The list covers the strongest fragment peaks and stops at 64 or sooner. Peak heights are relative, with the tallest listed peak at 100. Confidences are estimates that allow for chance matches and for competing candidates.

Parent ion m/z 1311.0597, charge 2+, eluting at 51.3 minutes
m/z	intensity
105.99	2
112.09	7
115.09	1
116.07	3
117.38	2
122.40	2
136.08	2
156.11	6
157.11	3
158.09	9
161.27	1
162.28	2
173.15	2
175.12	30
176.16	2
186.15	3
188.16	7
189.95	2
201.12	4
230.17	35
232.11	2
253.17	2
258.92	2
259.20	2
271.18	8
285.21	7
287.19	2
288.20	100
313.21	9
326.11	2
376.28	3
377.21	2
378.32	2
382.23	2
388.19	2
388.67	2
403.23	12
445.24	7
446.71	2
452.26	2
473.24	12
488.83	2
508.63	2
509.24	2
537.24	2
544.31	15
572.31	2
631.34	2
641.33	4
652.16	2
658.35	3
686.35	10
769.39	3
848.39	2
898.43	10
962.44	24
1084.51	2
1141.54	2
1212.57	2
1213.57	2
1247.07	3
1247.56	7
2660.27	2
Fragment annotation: {"112.09": "immonium R-NH3", "157.11": "y1-H2O", "158.09": "y1-NH3", "175.12": "y1", "230.17": "intact tag", "271.18": "y2-NH3", "288.20": "y2", "377.21": "b1", "403.23": "y3", "473.24": "b2-CH4SO", "509.24": "a2", "537.24": "b2", "572.31": "b3-CH4SO", "631.34": "y5", "686.35": "b4-CH4SO", "848.39": "y7", "962.44": "y8"}
Rank 1: [+229.1629]-M[+15.9949]C[+57.0215]VNM[+15.9949]EWGAFGDNGC[+57.0215]LDDLR (strong, 90%)
Modifications: a TMT 6/10/11-plex tag on the N-terminus, oxidation on M1, carbamidomethylation on C2, oxidation on M5 and carbamidomethylation on C15; Theoretical neutral mass: 2620.1018 Da; Precursor error: +1.2 ppm; Share of listed intensity explained: 64%; Bond coverage: 8 of 19; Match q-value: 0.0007; Protein match: Hexokinase-2 (Hk2, O08528); Stretches of unproven order: V3-D12, G14-C15, L16-D17

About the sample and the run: Material from Mus musculus was analysed. Recorded for this sample: strain: C57BL/6 background; material: tibialis anterior muscle; health: mixed: healthy and Duchenne muscular dystrophy models; time: 80 weeks of age; multiplexed genotypes: wild type, mdx, mdx52 (3 mice each); fraction: IEF fraction 07. Proteins were digested with trypsin. Fragmentation by HCD; spectra measured on Q Exactive.